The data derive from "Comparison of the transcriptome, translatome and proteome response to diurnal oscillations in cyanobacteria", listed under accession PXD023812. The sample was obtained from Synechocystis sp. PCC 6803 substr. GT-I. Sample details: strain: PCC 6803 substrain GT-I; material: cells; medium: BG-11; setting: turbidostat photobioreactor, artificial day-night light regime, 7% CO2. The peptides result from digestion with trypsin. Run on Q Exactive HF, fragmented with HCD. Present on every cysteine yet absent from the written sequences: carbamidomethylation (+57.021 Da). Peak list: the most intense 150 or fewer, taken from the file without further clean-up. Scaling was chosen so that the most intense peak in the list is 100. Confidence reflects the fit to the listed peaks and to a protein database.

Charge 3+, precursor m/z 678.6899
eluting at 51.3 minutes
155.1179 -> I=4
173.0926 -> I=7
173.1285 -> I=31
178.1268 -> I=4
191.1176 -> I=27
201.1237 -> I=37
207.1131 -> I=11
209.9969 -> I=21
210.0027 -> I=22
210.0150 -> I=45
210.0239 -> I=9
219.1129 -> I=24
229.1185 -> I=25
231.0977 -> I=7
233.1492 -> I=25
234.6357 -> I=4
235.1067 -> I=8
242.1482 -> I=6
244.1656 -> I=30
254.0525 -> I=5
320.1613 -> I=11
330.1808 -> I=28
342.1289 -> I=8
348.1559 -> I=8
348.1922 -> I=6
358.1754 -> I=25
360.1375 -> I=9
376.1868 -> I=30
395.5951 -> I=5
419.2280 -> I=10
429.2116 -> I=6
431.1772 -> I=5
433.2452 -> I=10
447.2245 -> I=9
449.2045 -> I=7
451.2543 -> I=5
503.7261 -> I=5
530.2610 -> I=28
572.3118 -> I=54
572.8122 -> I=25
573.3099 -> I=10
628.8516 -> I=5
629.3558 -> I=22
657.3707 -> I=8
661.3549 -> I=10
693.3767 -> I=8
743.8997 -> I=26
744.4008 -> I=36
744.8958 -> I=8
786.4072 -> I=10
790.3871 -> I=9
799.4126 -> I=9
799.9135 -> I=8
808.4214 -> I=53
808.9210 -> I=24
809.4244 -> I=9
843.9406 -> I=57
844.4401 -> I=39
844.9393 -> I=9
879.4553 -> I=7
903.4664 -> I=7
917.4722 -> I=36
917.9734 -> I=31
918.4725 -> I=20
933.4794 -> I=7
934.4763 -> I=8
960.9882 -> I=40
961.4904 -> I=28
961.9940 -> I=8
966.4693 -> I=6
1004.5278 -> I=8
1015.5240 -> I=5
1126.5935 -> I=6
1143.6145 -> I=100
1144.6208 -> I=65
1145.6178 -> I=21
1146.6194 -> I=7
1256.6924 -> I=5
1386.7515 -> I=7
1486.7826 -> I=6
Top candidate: LSFAETELPLFEQREPK (high)
Modified residues: none
Molecular formula: C93H144N22O29
Calculated mass: 2033.0470 Da
Error: +0.4 ppm
Share of listed intensity explained: 74%
Cleavages seen: 12 of 16
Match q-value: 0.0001
Source protein: ATP synthase gamma chain (atpG, P17253)
Measured neutral mass: 2033.048 Da
Ions assigned:
- y2, 244.1656
- y5, 657.3707
- y6, 786.4072
- y7, 933.4794
- y9, 1143.6145
- y9^2+, 572.3118
- y10, 1256.6924
- y10^2+, 628.8516
- y11^2+, 693.3767
- y12, 1486.7826
- y12^2+, 743.8997
- y13^2+, 808.4214
- y14^2+, 843.9406
- y15^2+, 917.4722
- y16^2+, 960.9882
- b2, 201.1237
- b3, 348.1922
- b4, 419.2280
- y9-NH3, 1126.5935
- y13-H2O^2+, 799.4126
- b3-H2O, 330.1808
- b5-H2O, 530.2610
- a2, 173.1285
- internal FA-CO, 191.1176
- internal SF-CO, 207.1131
- internal FA, 219.1129
- internal ET, 231.0977
- internal SF, 235.1067
- internal ETE-H2O, 342.1289
- internal FAE, 348.1559
- internal ETE, 360.1375
- internal AETE, 431.1772
- internal FAET, 449.2045
- y9^2+ 13C, 572.8122
- y9^2+ 13C2, 573.3099
- y12^2+ 13C, 744.4008
- y12^2+ 13C2, 744.8958
- y13-H2O^2+ 13C, 799.9135
- y13^2+ 13C, 808.9210
- y13^2+ 13C2, 809.4244
- y14^2+ 13C, 844.4401
- y14^2+ 13C2, 844.9393
- y15^2+ 13C, 917.9734
- y15^2+ 13C2, 918.4725
- y7 13C, 934.4763
- y16^2+ 13C, 961.4904
- y16^2+ 13C2, 961.9940
- y9 13C, 1144.6208
- y9 13C2, 1145.6178
- y9 13C3, 1146.6194